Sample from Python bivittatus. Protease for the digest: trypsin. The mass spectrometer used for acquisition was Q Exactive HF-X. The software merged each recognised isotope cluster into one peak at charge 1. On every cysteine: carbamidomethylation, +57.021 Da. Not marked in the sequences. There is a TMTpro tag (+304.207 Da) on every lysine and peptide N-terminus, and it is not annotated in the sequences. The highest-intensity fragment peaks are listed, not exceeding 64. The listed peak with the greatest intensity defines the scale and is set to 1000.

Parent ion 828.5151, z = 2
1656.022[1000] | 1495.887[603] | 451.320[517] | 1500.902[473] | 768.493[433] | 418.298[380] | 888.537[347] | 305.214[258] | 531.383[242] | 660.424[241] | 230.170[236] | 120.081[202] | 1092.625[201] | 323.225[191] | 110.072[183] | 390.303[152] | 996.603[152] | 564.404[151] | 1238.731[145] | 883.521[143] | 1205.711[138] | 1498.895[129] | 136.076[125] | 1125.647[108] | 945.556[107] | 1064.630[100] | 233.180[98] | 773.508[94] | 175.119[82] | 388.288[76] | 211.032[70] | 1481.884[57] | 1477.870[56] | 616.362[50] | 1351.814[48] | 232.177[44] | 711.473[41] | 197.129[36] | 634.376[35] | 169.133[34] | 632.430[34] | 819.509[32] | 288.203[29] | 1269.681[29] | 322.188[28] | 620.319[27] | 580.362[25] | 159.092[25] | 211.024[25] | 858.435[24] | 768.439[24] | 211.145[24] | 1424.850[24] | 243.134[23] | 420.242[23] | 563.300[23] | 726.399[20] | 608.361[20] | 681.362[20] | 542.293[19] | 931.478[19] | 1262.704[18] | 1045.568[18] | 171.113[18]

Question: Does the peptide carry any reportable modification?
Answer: The answer is no.

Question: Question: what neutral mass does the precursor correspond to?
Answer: The value is 1655.016 Da, the product of (m/z − 1.00728) and 2.

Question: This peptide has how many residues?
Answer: It has 9 residues.

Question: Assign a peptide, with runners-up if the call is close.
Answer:
1. LLELDGFLK [99%]

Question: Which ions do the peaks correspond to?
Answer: 451.320 y1; 564.404 y2; 711.473 y3; 768.493 y4; 883.521 y5; 996.603 y6; 1125.647 y7; 1238.731 y8; 418.298 b1; 531.383 b2; 660.424 b3; 773.508 b4; 888.537 b5; 945.556 b6; 1092.625 b7; 1205.711 b8; 390.303 a1; 632.430 a3; 1064.630 a7; 819.509 p-18^2+; 1656.022 p; 243.134 LE internal; 120.081 immonium F; 305.214 tag ion